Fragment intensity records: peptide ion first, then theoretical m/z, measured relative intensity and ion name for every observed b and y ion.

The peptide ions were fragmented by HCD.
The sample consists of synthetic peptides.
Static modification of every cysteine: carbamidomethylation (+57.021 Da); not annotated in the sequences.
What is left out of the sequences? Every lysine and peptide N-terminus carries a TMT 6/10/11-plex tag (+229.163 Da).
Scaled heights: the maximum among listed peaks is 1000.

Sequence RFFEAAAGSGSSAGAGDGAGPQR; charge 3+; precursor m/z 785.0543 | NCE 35
175.119[160] y1
386.271[40] b1
400.230[70] y3
405.229[160] b4++
440.748[200] b5++
457.252[200] y4
476.266[330] b6++
511.785[320] b7++
528.289[70] y5
540.295[350] b8++
583.811[260] b9++
585.310[860] y6
612.322[360] b10++
655.838[370] b11++
699.354[350] b12++
700.337[140] y7
734.873[180] b13++
757.359[560] y8
763.383[370] b14++
798.902[90] b15++
809.451[130] b4
827.413[60] b16++
828.396[270] y9
880.488[120] b5
884.926[130] b17++
885.417[1000] y10
913.437[70] b18++
951.525[220] b6
956.454[440] y11
977.466[40] b20++
1022.562[150] b7
1043.486[330] y12
1079.583[140] b8
1130.518[160] y13
1166.616[70] b9
1187.540[170] y14
1223.637[90] b10
1274.572[90] y15
1310.669[60] b11
1331.594[160] y16
1397.701[30] b12
1402.631[80] y17

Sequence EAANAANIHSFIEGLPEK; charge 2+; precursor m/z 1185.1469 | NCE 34
359.213[100] b1
376.276[280] y1
430.250[100] b2
501.287[120] b3
561.299[30] b9++
602.371[1000] y3
604.815[30] b10++
615.330[150] b4
678.349[30] b11++
686.367[200] b5
715.455[60] y4
734.891[20] b12++
757.404[190] b6
772.477[230] y5
799.412[20] b13++
827.923[70] b14++
871.447[360] b7
884.465[30] b15++
901.519[190] y6
935.007[20] y15++
984.531[270] b8
997.513[20] b17++
1006.044[40] y17++
1014.603[110] y7
1121.590[120] b9
1161.672[100] y8
1208.622[70] b10
1248.704[140] y9
1355.691[50] b11
1385.763[160] y10
1468.775[50] b12
1498.847[30] y11
1597.817[30] b13
1612.890[30] y12
1654.839[30] b14
1767.923[40] b15

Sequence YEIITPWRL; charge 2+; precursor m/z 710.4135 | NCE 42
393.234[180] b1
522.276[840] b2
571.335[30] y4
635.360[1000] b3
672.383[240] y5
748.444[820] b4
785.467[80] y6
898.551[140] y7
1027.594[90] y8

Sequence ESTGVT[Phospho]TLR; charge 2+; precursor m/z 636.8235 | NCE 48
175.119[1000] y1
288.203[150] y2
359.213[360] b1
389.251[120] y3
446.245[210] b2
547.292[260] b3
604.314[780] b4
703.382[170] b5

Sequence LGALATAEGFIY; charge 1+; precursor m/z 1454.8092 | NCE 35
295.165[10] y2
343.254[270] b1
400.276[390] b2
471.313[1000] b3
584.397[780] b4
655.434[620] b5
756.482[390] b6
827.519[160] b7
956.561[170] b8
1013.583[180] b9
1160.651[50] b10
1273.735[10] b11

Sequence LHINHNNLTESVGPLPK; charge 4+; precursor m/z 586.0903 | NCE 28
237.168[181] y2++
342.236[48] y4++
370.747[36] y5++
376.276[72] y1
472.591[24] b10+++
473.328[1000] y2
479.775[12] b6++
480.313[12] b2
501.602[48] b11+++
536.796[60] b7++
553.632[48] b13+++
593.338[108] b8++
643.862[48] b9++
683.465[84] y4
708.383[120] b10++
740.487[60] y5
751.899[157] b11++
801.433[24] b12++
829.944[374] b13++

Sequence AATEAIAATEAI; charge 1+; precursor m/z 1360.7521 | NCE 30
301.207[120] b1
372.244[190] b2
473.292[140] b3
602.335[400] b4
673.372[1000] b5
786.456[910] b6
857.493[710] b7
928.530[480] b8
1029.578[160] b9
1158.620[190] b10
1229.657[110] b11